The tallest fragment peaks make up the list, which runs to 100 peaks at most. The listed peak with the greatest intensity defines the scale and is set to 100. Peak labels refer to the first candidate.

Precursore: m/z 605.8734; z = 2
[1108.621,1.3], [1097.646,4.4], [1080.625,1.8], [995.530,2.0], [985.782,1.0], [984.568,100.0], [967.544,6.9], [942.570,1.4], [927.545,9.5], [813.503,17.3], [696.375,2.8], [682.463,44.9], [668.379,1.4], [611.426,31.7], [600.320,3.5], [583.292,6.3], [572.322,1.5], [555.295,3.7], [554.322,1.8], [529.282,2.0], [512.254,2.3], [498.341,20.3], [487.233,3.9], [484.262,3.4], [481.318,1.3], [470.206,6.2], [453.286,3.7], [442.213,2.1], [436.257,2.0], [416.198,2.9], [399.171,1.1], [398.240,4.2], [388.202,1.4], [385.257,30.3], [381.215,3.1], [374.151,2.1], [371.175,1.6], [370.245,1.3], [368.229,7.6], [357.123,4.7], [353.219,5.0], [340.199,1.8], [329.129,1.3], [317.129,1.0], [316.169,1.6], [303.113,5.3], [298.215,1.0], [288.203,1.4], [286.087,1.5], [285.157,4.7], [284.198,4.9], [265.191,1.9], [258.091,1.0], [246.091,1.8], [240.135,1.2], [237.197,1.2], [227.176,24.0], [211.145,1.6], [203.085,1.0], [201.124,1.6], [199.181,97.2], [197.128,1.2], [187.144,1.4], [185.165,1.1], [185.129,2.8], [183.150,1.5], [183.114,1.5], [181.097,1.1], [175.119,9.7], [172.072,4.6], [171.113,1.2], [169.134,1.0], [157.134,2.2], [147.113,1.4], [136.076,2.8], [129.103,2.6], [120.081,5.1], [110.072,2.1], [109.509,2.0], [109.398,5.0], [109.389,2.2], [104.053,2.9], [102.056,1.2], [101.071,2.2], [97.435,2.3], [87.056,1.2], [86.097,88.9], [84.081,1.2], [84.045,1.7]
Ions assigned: y1+ +R = 175.119, y2+ +L = 288.203, y3+ +P = 385.257, y4+ +L = 498.341, y5+ +L = 611.426, y6+ +A = 682.463, y7+ +M = 813.503, y8+ +N = 927.545, y9+ +G = 984.568, y10+ +I = 1097.646, b2+ +LI = 227.176, b3+ +G = 284.198, b4+ +N = 398.240, b5+ +M = 529.282, b6+ +A = 600.320, y3-NH3+ = 368.229, y4-NH3+ = 481.318, y9-NH3+ = 967.544, y10-NH3+ = 1080.625, b4-NH3+ = 381.215, b5-NH3+ = 512.254, b6-NH3+ = 583.292, b7-NH3+ = 696.375, a2+ = 199.181, a4+ = 370.245, a6+ = 572.322, int. AL-CO = 157.134, int. IG = 171.113, int. GN = 172.072, int. LP-CO = 183.150, int. AL = 185.129, int. MA = 203.085, int. LP = 211.145, int. NM = 246.091, int. IGN = 285.157, int. ALL = 298.215, int. GNM = 303.113, int. MAL = 316.169, int. NMA = 317.129, int. GNMA = 374.151, int. IGNM = 416.198, imm. L/I = 86.097, imm. N = 87.056, imm. M = 104.053
Best hit: LIGNMALLPLR
Conf.: very high
Modified residues: none
Precursor mass error: +4.5 ppm
Share of listed intensity explained: 85%
Cleavages seen: 10 of 10
Protein: Actin-related protein 2/3 complex subunit 3 (Arpc3, Q9JM76)
Position in protein: 15-25

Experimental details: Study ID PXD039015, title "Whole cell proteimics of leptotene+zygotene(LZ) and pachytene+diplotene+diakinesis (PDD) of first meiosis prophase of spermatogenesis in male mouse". Source species: Mus musculus. The proteins were cleaved with trypsin. Instrument and fragmentation method: Q Exactive Plus, HCD.